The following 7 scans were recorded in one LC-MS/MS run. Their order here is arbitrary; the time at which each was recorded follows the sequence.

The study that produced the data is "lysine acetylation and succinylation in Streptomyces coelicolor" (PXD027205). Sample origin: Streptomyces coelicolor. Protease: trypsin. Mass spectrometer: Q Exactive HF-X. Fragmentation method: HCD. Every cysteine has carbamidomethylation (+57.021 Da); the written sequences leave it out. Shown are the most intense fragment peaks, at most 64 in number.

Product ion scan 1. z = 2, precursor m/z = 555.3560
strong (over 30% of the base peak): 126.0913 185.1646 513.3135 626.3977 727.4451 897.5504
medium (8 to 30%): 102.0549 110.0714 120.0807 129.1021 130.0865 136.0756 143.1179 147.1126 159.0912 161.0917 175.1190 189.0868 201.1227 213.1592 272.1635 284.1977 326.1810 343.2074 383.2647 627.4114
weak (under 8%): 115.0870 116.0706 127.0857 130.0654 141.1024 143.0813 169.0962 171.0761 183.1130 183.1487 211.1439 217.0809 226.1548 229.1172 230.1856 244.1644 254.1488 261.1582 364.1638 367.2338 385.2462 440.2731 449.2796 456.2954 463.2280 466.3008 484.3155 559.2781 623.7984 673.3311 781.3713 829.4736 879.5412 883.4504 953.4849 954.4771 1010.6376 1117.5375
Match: VLK[Acetyl]TLGLPAR
Estimated confidence: very high, 99%
Matched peaks: 126.0913: imm K(ac)-NH3; 141.1024: int. PA-CO; 143.1179: imm K(ac); 169.0962: int. PA; 175.1190: y1+; 183.1487: int. LP-CO; 185.1646: a2+; 211.1439: int. LP; 213.1592: b2+; 284.1977: int. LK[Acetyl]; 326.1810: y3-NH3+; 343.2074: y3+; 367.2338: int. LK[Acetyl]T-H2O; 383.2647: b3+; 385.2462: int. LK[Acetyl]T; 440.2731: y8-H2O++; 449.2796: y8++; 456.2954: y4+; 466.3008: b4-H2O+; 484.3155: b4+; 513.3135: y5+; 626.3977: y6+; 727.4451: y7+; 879.5412: y8-H2O+; 897.5504: y8+; 1010.6376: y9+
Elution time: 25.1 minutes

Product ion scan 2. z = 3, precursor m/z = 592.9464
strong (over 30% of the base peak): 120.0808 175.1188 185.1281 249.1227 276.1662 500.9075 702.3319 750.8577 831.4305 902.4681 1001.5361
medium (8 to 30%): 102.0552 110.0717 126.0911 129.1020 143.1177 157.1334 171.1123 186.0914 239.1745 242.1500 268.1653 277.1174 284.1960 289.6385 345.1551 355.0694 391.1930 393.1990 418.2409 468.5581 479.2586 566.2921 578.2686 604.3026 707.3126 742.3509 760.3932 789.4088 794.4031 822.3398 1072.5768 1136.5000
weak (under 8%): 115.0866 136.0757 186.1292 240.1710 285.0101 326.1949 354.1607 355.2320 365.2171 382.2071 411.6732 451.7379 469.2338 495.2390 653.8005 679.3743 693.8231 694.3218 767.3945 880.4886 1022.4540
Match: FEPPK[Acetyl]NSIDECKDR
Estimated confidence: very high, 99%
Matched peaks: 102.0552: imm E; 120.0808: imm F; 126.0911: imm K(ac)-NH3; 143.1177: imm K(ac); 175.1188: y1+; 240.1710: int. PK[Acetyl]-CO; 249.1227: a2+; 268.1653: int. PK[Acetyl]; 277.1174: b2+; 289.6385: y4++; 345.1551: y5-H2O++; 354.1607: y5++; 365.2171: int. PPK[Acetyl]; 382.2071: int. PK[Acetyl]N; 411.6732: y6++; 418.2409: y3+; 468.5581: y11+++; 479.2586: int. PPK[Acetyl]N; 500.9075: y12+++; 566.2921: int. PPK[Acetyl]NS; 578.2686: y4+; 653.8005: y10++; 679.3743: int. PPK[Acetyl]NSI; 693.8231: y11-NH3++; 694.3218: y11-NH3++ isotope; 702.3319: y11++; 707.3126: y5+; 742.3509: y12-NH3++; 750.8577: y12++; 822.3398: y6+; 1022.4540: y8+; 1136.5000: y9+
Elution time: 9.6 minutes

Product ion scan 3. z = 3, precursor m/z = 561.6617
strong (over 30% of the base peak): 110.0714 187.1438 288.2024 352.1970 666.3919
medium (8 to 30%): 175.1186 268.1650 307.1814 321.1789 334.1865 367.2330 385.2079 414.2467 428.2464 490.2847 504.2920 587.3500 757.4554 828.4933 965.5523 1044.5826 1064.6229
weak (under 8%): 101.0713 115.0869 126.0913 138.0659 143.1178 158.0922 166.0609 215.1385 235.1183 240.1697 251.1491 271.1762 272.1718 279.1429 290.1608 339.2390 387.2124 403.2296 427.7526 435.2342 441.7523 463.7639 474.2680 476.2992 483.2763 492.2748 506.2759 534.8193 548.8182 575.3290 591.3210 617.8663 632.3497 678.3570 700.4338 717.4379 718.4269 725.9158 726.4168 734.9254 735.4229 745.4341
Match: TLHPK[Acetyl]VHAGILADLR
Estimated confidence: very high, 99%
Matched peaks: 110.0714: imm H; 126.0913: imm K(ac)-NH3; 143.1178: imm K(ac); 158.0922: y1-NH3+; 175.1186: y1+; 187.1438: a2+; 215.1385: b2+; 235.1183: int. HP; 240.1697: int. PK[Acetyl]-CO; 251.1491: int. LH; 268.1650: int. PK[Acetyl]; 271.1762: y2-NH3+; 288.2024: y2+; 334.1865: b3-H2O+; 352.1970: b3+; 367.2330: int. PK[Acetyl]V; 403.2296: y3+; 428.2464: b7++; 463.7639: b8++; 474.2680: y4+; 483.2763: y9++; 490.2847: y13+++; 492.2748: b9++; 504.2920: int. HPK[Acetyl]V; 548.8182: b10++; 575.3290: int. PK[Acetyl]VHA; 587.3500: y5+; 617.8663: y11++; 632.3497: int. PK[Acetyl]VHAG; 666.3919: y12++; 700.4338: y6+; 718.4269: b6+; 725.9158: y13-H2O++; 726.4168: y13-H2O++ isotope; 734.9254: y13++; 735.4229: y13++ isotope; 757.4554: y7+; 828.4933: y8+; 965.5523: y9+; 1064.6229: y10+
Elution time: 22.8 minutes

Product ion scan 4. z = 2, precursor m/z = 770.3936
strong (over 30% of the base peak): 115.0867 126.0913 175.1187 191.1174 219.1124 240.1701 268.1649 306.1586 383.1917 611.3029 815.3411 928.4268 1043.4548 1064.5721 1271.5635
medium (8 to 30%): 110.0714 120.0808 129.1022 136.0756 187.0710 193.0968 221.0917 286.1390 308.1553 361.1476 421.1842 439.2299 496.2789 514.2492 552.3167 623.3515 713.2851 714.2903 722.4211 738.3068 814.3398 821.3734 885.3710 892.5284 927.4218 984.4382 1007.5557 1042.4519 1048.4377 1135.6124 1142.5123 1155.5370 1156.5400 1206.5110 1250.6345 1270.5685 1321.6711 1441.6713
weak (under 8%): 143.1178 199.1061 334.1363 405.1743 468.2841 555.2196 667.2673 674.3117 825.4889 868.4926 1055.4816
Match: AFADAGDK[Acetyl]VAITYR
Estimated confidence: very high, 99%
Matched peaks: 120.0808: imm F; 126.0913: imm K(ac)-NH3; 136.0756: imm Y; 143.1178: imm K(ac); 175.1187: y1+; 191.1174: a2+; 219.1124: b2+; 405.1743: b4+; 439.2299: y3+; 552.3167: y4+; 623.3515: y5+; 722.4211: y6+; 892.5284: y7+; 1007.5557: y8+; 1064.5721: y9+; 1135.6124: y10+; 1250.6345: y11+; 1321.6711: y12+
Elution time: 23.9 minutes

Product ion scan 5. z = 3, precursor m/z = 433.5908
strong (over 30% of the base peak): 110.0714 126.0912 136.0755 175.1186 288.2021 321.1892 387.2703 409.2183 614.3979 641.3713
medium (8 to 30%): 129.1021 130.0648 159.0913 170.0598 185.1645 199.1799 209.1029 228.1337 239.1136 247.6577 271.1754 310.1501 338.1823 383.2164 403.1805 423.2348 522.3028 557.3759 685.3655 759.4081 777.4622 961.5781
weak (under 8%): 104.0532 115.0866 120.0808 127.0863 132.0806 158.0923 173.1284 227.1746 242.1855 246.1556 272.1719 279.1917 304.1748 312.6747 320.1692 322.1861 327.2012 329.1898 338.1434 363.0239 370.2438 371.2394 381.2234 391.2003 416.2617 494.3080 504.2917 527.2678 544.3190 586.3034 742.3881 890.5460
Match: VTHALYGK[Acetyl]VIR
Estimated confidence: very high, 99%
Matched peaks: 110.0714: imm H; 126.0912: imm K(ac)-NH3; 136.0755: imm Y; 158.0923: y1-NH3+; 173.1284: a2+; 175.1186: y1+; 209.1029: int. HA; 228.1337: int. GK[Acetyl]; 239.1136: int. TH; 271.1754: y2-NH3+; 279.1917: y4++; 288.2021: y2+; 310.1501: int. THA; 320.1692: b3-H2O+; 322.1861: int. HAL; 327.2012: int. GK[Acetyl]V; 338.1823: b3+; 370.2438: y3-NH3+; 381.2234: a4+; 387.2703: y3+; 409.2183: b4+; 423.2348: int. THAL; 494.3080: a5+; 504.2917: b5-H2O+; 522.3028: b5+; 557.3759: y4+; 614.3979: y5+; 685.3655: b6+; 742.3881: b7+; 777.4622: y6+; 890.5460: y7+; 961.5781: y8+
Elution time: 15.0 minutes

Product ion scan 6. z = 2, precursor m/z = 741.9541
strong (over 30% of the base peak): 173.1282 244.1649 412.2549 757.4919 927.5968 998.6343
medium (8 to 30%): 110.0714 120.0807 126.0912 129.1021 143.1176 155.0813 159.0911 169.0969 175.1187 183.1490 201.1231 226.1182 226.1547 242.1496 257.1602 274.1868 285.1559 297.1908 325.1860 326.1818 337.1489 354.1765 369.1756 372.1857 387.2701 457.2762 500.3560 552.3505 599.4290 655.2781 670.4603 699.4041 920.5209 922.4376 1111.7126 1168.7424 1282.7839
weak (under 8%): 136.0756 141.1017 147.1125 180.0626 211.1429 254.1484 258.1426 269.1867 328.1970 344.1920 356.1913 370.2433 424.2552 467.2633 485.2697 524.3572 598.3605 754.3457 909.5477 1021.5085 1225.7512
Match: SLGGGIAK[Acetyl]SAVLLVR
Estimated confidence: very high, 99%
Matched peaks: 126.0912: imm K(ac)-NH3; 143.1176: imm K(ac); 173.1282: a2+; 175.1187: y1+; 201.1231: b2+; 242.1496: int. AK[Acetyl]; 257.1602: y2-NH3+; 258.1426: b3+; 274.1868: y2+; 285.1559: int. LGGG; 344.1920: a5+; 354.1765: b5-H2O+; 370.2433: y3-NH3+; 372.1857: b5+; 387.2701: y3+; 412.2549: int. GIAK[Acetyl]; 457.2762: a6+; 467.2633: b6-H2O+; 485.2697: b6+; 500.3560: y4+; 599.4290: y5+; 670.4603: y6+; 757.4919: y7+; 927.5968: y8+; 998.6343: y9+; 1111.7126: y10+; 1168.7424: y11+; 1225.7512: y12+; 1282.7839: y13+
Elution time: 39.6 minutes

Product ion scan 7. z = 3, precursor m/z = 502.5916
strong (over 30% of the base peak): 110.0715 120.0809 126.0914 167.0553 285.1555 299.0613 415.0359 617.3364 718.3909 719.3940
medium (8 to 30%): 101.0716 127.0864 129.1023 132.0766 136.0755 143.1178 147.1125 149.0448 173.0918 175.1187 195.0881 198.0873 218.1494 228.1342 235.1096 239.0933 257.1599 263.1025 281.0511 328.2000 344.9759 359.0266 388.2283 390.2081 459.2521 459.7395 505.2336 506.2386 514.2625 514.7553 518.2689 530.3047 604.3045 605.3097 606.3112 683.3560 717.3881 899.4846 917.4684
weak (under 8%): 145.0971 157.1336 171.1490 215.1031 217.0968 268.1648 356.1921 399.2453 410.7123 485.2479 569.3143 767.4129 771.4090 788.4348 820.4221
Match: FDVVQPHNHK[Acetyl]SR
Estimated confidence: very high, 99%
Matched peaks: 101.0716: imm Q; 110.0715: imm H; 120.0809: imm F; 126.0914: imm K(ac)-NH3; 143.1178: imm K(ac); 175.1187: y1+; 235.1096: a2+; 263.1025: b2+; 410.7123: y6++; 514.2625: y8-H2O++; 514.7553: y8-NH3++; 569.3143: y4+; 683.3560: y5+; 820.4221: y6+; 917.4684: y7+
Elution time: 5.9 minutes